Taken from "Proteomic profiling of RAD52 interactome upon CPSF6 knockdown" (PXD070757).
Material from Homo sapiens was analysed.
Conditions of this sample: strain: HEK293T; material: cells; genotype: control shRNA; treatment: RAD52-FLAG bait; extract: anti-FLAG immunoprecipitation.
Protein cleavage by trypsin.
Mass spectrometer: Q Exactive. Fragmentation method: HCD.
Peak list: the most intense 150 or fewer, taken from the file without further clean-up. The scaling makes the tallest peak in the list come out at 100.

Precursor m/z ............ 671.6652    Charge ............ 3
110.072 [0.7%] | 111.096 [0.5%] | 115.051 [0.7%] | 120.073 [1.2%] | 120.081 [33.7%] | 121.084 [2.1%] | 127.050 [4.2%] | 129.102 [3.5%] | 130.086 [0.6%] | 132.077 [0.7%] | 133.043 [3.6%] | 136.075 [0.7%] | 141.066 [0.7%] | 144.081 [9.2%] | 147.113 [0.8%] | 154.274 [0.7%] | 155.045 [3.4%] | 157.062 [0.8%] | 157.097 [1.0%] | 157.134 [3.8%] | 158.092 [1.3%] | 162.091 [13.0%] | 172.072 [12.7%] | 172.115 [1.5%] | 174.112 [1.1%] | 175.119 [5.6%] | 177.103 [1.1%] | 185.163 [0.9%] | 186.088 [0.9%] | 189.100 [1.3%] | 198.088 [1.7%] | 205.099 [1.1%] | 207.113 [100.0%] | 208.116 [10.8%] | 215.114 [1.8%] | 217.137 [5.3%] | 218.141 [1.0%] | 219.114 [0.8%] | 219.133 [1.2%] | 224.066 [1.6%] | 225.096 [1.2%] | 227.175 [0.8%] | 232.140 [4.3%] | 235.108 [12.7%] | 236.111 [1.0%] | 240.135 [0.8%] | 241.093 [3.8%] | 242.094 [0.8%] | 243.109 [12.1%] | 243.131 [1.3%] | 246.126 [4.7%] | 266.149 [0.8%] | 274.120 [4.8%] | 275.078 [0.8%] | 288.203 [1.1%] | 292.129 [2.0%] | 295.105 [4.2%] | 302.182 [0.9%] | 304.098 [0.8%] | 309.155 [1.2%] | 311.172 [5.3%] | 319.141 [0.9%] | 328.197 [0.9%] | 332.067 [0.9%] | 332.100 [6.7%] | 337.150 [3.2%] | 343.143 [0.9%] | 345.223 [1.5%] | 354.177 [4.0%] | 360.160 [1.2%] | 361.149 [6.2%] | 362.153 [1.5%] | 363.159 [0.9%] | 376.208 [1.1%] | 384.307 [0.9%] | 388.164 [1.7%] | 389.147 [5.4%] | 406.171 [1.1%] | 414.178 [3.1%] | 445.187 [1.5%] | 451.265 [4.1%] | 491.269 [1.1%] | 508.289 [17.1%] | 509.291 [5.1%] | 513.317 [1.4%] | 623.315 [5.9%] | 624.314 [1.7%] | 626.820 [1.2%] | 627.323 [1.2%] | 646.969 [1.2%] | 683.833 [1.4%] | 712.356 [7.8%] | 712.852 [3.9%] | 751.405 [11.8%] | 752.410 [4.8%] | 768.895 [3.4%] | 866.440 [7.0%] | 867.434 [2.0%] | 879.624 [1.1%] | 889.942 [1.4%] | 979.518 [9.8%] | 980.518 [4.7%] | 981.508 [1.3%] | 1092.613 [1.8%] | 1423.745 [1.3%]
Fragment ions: 175.119: y1+ +R, 288.203: y2+ +L, 451.265: y3+ +Y, 623.315: y4+ +D(+57.02), 751.405: y5+ +K, 376.208: y5++, 866.440: y6+ +D, 979.518: y7+ +L, 1092.613: y8+ +I, 626.820: y9++ +C(+57.02), 683.833: y10++ +N, 712.356: y11++ +G, 768.895: y12++ +L, 889.942: y15++ +GNA, 235.108: b2+ +SF, 292.129: b3+ +G, 406.171: b4+ +N, 158.092: y1-NH3+, 274.120: b3-H2O+, 388.164: b4-H2O+, 389.147: b4-NH3+, 207.113: a2+, 172.072: internal-GN, 177.103: internal-FG-CO, 186.088: internal-NA, 205.099: internal-FG, 227.175: internal-IL, 243.109: internal-GNA, 275.078: internal-NC(+57.02), 319.141: internal-FGN, 332.100: internal-GNC(+57.02), 445.187: internal-LGNC(+57.02), 120.081: imm(F), 133.043: imm(C(cam)), 136.075: imm(Y), 121.084: imm(F) iso1, 208.116: a2+ iso1, 236.111: b2+ iso1, 624.314: y4+ iso1, 627.323: y9++ iso1, 712.852: y11++ iso1, 752.410: y5+ iso1, 980.518: y7+ iso1
Peptide: SFGNALGNC(+57.02)ILDKD(+57.02)YLR - 65%
Measured neutral mass: 2011.974 Da